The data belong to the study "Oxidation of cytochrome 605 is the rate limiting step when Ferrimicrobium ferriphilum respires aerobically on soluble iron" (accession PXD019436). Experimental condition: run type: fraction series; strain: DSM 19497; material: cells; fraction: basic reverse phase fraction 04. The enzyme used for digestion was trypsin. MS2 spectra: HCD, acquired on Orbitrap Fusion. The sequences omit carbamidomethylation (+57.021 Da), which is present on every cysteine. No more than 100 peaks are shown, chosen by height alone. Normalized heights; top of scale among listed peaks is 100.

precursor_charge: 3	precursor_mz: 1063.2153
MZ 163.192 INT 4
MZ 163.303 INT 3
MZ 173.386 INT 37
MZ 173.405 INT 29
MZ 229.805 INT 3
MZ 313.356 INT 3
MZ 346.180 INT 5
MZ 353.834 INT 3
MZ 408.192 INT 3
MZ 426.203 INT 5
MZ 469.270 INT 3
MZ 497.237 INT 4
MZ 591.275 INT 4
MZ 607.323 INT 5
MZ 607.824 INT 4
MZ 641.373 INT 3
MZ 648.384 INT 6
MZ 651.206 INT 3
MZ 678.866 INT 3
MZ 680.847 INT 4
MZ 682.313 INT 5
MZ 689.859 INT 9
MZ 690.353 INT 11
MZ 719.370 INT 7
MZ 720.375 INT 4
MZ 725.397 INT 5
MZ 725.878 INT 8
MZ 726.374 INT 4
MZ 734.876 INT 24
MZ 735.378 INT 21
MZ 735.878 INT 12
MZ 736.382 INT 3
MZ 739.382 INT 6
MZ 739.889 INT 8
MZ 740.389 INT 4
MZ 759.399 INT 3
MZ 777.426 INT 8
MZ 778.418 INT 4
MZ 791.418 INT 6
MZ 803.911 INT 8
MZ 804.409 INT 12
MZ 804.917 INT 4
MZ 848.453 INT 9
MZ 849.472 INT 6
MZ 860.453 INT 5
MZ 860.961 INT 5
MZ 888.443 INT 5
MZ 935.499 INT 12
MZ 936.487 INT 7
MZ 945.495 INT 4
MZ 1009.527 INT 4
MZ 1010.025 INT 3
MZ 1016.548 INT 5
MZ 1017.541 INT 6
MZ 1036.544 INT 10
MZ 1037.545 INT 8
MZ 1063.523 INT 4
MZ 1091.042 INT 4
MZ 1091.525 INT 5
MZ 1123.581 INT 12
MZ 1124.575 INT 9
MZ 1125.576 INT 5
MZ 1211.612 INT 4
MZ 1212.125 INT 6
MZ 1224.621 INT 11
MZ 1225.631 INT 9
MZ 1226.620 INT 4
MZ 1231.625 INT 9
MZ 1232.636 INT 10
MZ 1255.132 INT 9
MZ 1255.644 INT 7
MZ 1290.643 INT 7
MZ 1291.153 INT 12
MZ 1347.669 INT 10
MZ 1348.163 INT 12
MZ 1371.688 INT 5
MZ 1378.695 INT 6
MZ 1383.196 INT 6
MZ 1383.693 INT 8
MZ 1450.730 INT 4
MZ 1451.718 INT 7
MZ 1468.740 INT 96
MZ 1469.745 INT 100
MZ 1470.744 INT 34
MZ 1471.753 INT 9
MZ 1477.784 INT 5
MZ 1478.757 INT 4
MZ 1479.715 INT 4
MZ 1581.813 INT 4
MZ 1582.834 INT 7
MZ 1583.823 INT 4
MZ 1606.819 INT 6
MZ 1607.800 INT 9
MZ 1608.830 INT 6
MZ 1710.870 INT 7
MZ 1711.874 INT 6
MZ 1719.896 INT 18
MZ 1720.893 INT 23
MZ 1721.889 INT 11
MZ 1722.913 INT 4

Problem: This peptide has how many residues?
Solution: Its length is 29 residues.

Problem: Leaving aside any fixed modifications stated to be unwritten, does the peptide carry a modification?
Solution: No, there is none to report.

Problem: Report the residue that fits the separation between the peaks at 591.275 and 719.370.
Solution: The spacing of 128.095 matches lysine (K), whose residue mass is 128.095.

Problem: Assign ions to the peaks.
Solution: 591.28 b6, 607.32 b12-H2O++, 607.82 b12-H2O++ iso1, 648.38 y5, 680.85 b13-H2O++, 689.86 b13++, 719.37 b7, 720.38 b7 iso1, 725.88 y13-H2O++, 726.37 y13-H2O++ iso1, 734.88 y13++, 735.38 y13++ iso1, 735.88 y13++ iso2, 736.38 y13++ iso3, 739.38 b14++, 739.89 b14++ iso1, 740.39 b14++ iso2, 777.43 y6, 791.42 y14++, 803.91 b15++, 804.41 b15++ iso1, 804.92 b15++ iso2, 848.45 y7, 860.45 b16++, 860.96 b16++ iso1, 935.50 y8, 1016.55 b10, 1036.54 y9, 1037.55 y9 iso1, 1123.58 y10, 1124.58 y10 iso1, 1125.58 y10 iso2, 1224.62 y11, 1225.63 y11 iso1, 1226.62 y22-NH3++, 1231.63 b12, 1232.64 b12 iso1, 1371.69 y12, 1378.70 b13, 1450.73 b27++, 1451.72 y13-NH3, 1468.74 y13, 1469.75 y13 iso1, 1470.74 y13 iso2, 1471.75 y13 iso3, 1477.78 b14, 1581.81 y14, 1606.82 b15, 1710.87 y15, 1711.87 y15 iso1, 1719.90 b16, 1720.89 b16 iso1, 1721.89 b16 iso2

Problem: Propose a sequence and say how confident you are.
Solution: {"SYSGPVKPSLSQFVELPFTSTSAEFNVLR": 0.99}

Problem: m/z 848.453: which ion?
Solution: m/z 848.453, ion y7, the last 7 residues (AEFNVLR), charge 1+.

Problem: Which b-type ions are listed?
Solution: b6, b7, b10, b12, b13, b14, b15, b16 and b27.

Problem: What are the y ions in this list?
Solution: y5, y6, y7, y8, y9, y10, y11, y12, y13, y14 and y15.

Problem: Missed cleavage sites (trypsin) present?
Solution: No.